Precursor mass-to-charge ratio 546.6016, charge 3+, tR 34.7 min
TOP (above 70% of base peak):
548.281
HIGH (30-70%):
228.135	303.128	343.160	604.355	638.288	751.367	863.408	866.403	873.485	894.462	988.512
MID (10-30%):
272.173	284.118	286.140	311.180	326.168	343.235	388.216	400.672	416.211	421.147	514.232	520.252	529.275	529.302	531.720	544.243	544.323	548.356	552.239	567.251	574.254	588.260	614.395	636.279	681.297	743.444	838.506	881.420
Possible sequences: {"EHGDLEHFDLAVQK": "60%", "other": "40%"}
Peaks accounted for: b(7)-H2O^2+ = 400.672, b(4)-H2O = 421.147, b(9)-H2O^2+ = 531.720, b(5) = 552.239, b(10)-H2O^2+ = 588.260, b(6) = 681.297

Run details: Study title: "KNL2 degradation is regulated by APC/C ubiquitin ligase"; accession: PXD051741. Sample: Arabidopsis thaliana. Sample details: extract: IgG bead affinity purification, in-gel tryptic digest. Digestion was done with trypsin. The mass spectrometer used for acquisition was maXis.